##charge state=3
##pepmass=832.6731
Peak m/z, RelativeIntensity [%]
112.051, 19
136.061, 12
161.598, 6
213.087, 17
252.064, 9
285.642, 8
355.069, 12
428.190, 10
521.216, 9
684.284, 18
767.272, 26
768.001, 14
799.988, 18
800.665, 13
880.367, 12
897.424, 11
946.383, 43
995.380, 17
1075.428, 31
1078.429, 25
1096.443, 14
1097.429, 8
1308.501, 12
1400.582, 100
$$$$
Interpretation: RES[Phospho]EGQIDTPDIEFDYGDSDK
Posterior probability: 90%
Formula: C101H151N26O46P
Monoisotopic mass: 2495.0013 Da
Error: -1.5 ppm
Share of listed intensity explained: 74%
Backbone bonds with an ion: 9 of 20
Species: Exaiptasia diaphana
Measured neutral mass: 2494.997 Da
Annotated peaks: 213.087 (internal PD), 521.216 (y5), 684.284 (y6), 767.272 (b6), 880.367 (b7), 897.424 (b8-H3PO4), 946.383 (y8), 995.380 (b8), 1075.428 (y9), 1078.429 (b9-H2O), 1096.443 (b9), 1097.429 (y19-NH3++), 1308.501 (b11), 1400.582 (y12)

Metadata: Species sampled: Exaiptasia diaphana. Sample details: material: whole anemones; extract: TiO2 phosphopeptide enrichment after high pH fractionation. Digestion of the proteins employed trypsin. The software merged each recognised isotope cluster into one peak at charge 1.